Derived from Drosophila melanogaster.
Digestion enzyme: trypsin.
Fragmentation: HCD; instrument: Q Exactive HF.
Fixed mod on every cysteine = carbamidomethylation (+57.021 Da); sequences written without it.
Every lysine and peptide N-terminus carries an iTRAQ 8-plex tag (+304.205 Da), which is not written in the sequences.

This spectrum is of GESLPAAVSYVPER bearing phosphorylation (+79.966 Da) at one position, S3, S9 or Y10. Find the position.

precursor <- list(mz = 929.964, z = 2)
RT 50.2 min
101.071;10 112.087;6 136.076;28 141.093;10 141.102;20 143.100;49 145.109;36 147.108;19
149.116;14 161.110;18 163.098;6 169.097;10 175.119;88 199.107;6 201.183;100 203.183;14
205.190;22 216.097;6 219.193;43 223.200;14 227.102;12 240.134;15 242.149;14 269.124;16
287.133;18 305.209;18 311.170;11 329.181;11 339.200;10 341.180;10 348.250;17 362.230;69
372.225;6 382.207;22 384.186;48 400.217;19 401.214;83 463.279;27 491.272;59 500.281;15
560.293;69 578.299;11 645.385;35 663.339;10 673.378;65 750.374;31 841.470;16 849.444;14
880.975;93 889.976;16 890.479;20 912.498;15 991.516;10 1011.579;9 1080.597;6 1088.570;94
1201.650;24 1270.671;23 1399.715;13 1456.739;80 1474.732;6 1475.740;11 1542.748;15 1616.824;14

Position of the modification: S3. Written out: GES[+79.9663]LPAAVSYVPER. The assignment to S3 agrees with y6 at 750.374, y10 at 1088.570 and y11 at 1201.650, while the assignment to S9 does not. S3 fits y6 at 750.374, y10 at 1088.570 and y11 at 1201.650; the alternative, Y10, fails to.

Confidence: firm, 99%
Marked peaks: y1 +R at 175.119 | y3 +PE at 401.214 | y4 +V at 500.281 | y5 +Y at 663.339 | y6 +S at 750.374 | y7 +V at 849.444 | y9 +AA at 991.516 | y10 +P at 1088.570 | y11 +L at 1201.650 | b1 +G at 362.230 | b2 +E at 491.272 | y2-NH3 at 287.133 | y3-NH3 at 384.186 | y12-H3PO4 at 1270.671 | y13-H3PO4 at 1399.715 | b3-H3PO4 at 560.293 | b4-H3PO4 at 673.378 | b6-H3PO4 at 841.470 | b7-H3PO4 at 912.498 | b8-H3PO4 at 1011.579 | a2 at 463.279 | p-H3PO4²⁺ at 880.975 | PA-CO internal at 141.102 | PA internal at 169.097 | PE-CO internal at 199.107 | PE internal at 227.102 | PAA internal at 240.134 | AAV internal at 242.149 | AAVS internal at 329.181 | PAAV internal at 339.200 | imm(R-NH3) at 112.087 | imm(Y) at 136.076 | intact tag at 305.209